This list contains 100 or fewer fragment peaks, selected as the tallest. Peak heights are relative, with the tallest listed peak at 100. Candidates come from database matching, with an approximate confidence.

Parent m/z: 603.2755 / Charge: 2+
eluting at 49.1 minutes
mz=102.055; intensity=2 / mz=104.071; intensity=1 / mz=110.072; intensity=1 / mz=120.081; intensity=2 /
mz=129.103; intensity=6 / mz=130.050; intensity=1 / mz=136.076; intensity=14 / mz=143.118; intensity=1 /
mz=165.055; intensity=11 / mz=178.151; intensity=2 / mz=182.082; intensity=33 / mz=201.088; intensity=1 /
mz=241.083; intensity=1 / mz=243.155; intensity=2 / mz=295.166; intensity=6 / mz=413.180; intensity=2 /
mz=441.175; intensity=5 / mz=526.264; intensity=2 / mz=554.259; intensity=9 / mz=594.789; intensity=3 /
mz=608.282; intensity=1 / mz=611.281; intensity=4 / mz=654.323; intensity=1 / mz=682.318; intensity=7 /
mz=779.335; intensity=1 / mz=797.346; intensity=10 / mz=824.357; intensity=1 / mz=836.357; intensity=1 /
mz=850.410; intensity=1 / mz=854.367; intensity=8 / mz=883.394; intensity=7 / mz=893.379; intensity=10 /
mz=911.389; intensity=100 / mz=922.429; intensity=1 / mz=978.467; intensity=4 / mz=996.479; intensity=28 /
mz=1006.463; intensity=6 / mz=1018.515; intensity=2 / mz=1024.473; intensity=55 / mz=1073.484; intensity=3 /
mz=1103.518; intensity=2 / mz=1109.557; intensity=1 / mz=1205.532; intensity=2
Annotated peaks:
| m/z | ion |
|---|---|
| 182.082 | y1 +Y |
| 295.166 | y2 +L |
| 441.175 | b4 |
| 554.259 | b5 +L |
| 611.281 | b6 +G |
| 682.318 | b7 +A |
| 797.346 | b8 +D |
| 854.367 | b9 +G |
| 911.389 | b10 +G |
| 1024.473 | b11 +L |
| 779.335 | b8-H2O |
| 836.357 | b9-H2O |
| 893.379 | b10-H2O |
| 1006.463 | b11-H2O |
| 413.180 | a4 |
| 526.264 | a5 |
| 654.323 | a7 |
| 883.394 | a10 |
| 996.479 | a11 |
| 102.055 | immonium E |
| 110.072 | immonium H |
| 136.076 | immonium Y |
Peptide call: SSEHLGADGGLY - 99%
Mods: none
Chemical formula: C51H76N14O20
Precursor error: +0.3 ppm
Matched intensity: 86%
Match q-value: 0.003
Organism: Homo sapiens

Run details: Origin (species): Homo sapiens. Conditions of this sample: strain: HCT116; material: colon cancer cells. No protease was added before measurement. Instrument | Orbitrap Fusion Lumos.